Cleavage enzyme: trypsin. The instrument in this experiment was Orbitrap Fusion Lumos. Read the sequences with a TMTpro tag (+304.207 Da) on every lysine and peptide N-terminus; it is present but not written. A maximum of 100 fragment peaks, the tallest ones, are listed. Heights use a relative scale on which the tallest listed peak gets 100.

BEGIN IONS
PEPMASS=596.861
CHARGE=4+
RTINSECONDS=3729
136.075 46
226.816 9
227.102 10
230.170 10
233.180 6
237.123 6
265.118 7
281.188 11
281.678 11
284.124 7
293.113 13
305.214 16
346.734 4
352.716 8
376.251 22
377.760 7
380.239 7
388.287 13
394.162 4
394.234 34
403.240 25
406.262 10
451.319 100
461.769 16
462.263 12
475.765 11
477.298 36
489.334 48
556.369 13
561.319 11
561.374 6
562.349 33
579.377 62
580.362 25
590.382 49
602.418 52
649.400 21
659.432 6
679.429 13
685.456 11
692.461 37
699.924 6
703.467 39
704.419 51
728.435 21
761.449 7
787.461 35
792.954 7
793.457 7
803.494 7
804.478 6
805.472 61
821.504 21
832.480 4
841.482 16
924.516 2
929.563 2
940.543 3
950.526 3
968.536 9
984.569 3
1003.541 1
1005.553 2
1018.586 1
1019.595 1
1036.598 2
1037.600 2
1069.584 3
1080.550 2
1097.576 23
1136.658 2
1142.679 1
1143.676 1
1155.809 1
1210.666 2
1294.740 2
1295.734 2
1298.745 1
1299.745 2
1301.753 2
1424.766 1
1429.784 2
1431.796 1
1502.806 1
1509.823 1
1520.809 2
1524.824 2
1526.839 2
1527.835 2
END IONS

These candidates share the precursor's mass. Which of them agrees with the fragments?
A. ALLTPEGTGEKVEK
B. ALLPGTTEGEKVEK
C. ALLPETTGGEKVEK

Option A.

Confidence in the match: confident
Explained peaks:
mz,ion
281.678,y2-H2O^2
284.124,internal PEG
305.214,whole tag
376.251,b1
451.319,y1
489.334,b2
556.369,y4^2
561.319,y10^3
562.349,y2-H2O
580.362,y2
602.418,b3
649.400,y6^2
679.429,y3
685.456,b4-H2O
699.924,y7^2
703.467,b4
728.435,y8^2
792.954,y9^2
793.457,y9^2 M+1
832.480,y10-H2O^2
841.482,y10^2
929.563,b6